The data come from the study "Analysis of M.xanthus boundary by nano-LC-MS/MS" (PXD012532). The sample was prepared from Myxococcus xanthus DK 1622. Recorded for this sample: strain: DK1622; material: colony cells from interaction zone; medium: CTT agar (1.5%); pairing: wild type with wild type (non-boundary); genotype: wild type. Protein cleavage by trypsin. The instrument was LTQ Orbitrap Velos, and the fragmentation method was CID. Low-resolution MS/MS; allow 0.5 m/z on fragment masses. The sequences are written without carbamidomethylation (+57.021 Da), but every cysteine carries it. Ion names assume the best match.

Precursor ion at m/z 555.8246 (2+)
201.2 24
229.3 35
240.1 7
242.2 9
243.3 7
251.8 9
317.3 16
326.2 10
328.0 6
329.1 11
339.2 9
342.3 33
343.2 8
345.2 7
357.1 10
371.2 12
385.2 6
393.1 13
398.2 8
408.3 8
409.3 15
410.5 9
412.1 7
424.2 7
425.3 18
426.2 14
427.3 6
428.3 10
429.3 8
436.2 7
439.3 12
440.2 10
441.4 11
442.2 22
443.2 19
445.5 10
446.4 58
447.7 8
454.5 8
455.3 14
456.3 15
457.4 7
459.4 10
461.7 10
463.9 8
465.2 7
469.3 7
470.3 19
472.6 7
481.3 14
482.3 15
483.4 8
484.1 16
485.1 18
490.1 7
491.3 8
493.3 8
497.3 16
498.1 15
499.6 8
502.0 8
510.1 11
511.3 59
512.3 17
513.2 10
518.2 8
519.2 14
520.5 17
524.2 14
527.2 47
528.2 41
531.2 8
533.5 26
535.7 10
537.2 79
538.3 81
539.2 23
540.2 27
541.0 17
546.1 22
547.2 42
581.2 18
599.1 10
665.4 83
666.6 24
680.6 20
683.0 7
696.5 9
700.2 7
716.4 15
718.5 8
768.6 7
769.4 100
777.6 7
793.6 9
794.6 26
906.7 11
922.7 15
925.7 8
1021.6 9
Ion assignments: 317.3 y_3 +QVA, 446.4 y_4 +E, 769.4 y_7 +PIL, 229.3 b_2 +DL, 342.3 b_3 +L, 439.3 b_4 +P, 665.4 b_6 +IL, 794.6 b_7 +E, 922.7 b_8 +Q, 1021.6 b_9 +V, 201.2 a_2, 547.2 parent-H2O++, 666.6 b_6 13C
Best candidate: DLLPILEQVA
P(correct): 99%
Modifications: none; Elemental formula: C51H87N11O16; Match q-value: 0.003; Organism: Myxococcus xanthus; Neutral mass: 1109.635 Da; Termini: one end was not made by the enzyme